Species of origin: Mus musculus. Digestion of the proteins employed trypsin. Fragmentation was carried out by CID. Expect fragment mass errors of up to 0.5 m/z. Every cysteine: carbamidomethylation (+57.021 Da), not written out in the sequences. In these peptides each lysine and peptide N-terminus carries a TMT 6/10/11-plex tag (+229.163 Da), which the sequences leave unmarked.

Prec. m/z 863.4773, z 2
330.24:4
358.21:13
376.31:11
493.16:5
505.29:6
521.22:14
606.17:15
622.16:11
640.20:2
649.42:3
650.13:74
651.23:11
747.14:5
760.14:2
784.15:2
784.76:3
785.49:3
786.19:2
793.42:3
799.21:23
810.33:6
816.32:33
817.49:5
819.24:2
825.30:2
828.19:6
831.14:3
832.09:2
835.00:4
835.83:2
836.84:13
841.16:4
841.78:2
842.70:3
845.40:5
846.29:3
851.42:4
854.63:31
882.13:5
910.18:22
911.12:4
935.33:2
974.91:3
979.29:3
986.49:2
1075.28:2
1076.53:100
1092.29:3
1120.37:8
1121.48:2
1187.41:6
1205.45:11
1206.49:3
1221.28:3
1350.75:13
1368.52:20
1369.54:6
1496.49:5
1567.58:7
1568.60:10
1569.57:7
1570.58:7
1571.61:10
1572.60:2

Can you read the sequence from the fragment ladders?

A precursor at m/z 863.4773 with charge 2+ means a neutral mass of 1724.940 Da.

Stepping through the y ions from the C-terminus, beginning from water plus a proton (19.018):
y1 376.31: +357.29 = K(+229.16)
y2 505.29: +128.98 = E
y3 606.17: +100.88 = T
y5 816.32: +210.15 = tentatively L/I + P, order unknown
y7 1076.53: +260.21 = tentatively E + M, or F + L/I, or L/I + M(+15.99), or P + Y, order unknown
y8 1205.45: +128.92 = E
y9 1368.52: +163.07 = Y
From the end of the y ladder to the whole peptide (MH+): 357.43 = Q with the terminal +229.16

b ions read from the N-terminal end; the starting point is a proton (1.007):
b2 521.22: +520.21 = tentatively C(+57.02) + M, or Q + Y, after taking off the terminal +229.16, order unknown
b3 650.13: +128.91 = E
b4 747.14: +97.01 = P
b5 910.18: +163.04 = Y
b7 1120.37: +210.19 = tentatively L/I + P, order unknown
b8 1221.28: +100.91 = T
b9 1350.75: +129.47 = E
What is left from the last b ion to MH+ less water: 357.19 = K(+229.16)

Combined: QYEPY[210.19 Da]TEK. These steps give only the mass of each gap.

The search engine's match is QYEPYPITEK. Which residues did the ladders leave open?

The gap of 210.19 is PI, calculated 210.137.
The whole peptide comes to 1724.939 Da, against 1724.940 measured.

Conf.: firm
Peak assignments:
a1 330.24
b1 or y1-H2O 358.21
y1 376.31
a2 493.16
y2 505.29
b2 521.22
y3 606.17
a3 622.16
b3 650.13
b3 M+1 651.23
b4 747.14
y5-NH3 799.21
y5 816.32
y5 M+1 817.49
prec-H2O(2+) 854.63
b5 910.18
b5 M+1 911.12
y7 1076.53
b7 1120.37
b7 M+1 1121.48
y8-H2O 1187.41
y8 1205.45
y8 M+1 1206.49
b8 1221.28
b9 1350.75
y9 1368.52
y9 M+1 1369.54